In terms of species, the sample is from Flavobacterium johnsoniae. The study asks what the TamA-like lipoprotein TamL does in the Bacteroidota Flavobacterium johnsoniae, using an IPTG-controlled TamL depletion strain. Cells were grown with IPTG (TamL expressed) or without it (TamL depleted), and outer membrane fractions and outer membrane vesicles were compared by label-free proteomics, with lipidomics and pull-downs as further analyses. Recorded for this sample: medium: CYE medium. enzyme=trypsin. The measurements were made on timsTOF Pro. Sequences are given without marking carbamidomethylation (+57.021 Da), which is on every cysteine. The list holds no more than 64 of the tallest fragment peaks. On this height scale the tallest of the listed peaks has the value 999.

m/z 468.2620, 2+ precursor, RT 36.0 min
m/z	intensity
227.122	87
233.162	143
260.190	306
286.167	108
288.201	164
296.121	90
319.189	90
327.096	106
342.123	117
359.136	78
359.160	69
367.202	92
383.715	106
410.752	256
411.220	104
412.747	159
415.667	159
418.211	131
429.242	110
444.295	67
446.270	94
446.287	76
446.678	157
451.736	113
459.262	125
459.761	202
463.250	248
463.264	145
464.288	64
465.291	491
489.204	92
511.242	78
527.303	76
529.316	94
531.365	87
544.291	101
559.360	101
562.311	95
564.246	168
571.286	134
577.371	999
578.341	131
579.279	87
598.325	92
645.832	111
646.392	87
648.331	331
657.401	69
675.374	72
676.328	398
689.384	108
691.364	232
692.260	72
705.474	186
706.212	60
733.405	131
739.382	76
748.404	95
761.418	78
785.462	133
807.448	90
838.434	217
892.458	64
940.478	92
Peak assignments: 464.288 y4, 577.371 y5 +I, 705.474 y6 +K, 410.752 y7^2 +D, 359.160 b3 +DDK, 676.328 b6 +IGF, 342.123 b3-NH3, 511.242 b5-H2O, 459.262 p-H2O^2
Call: DDKIGFIK [confident]
Mods: none; Monoisotopic mass: 934.5124 Da; Error: -3.1 ppm; Precursor neutral mass: 934.509 Da; Residues the ladder does not order: G5-F6, I7-K8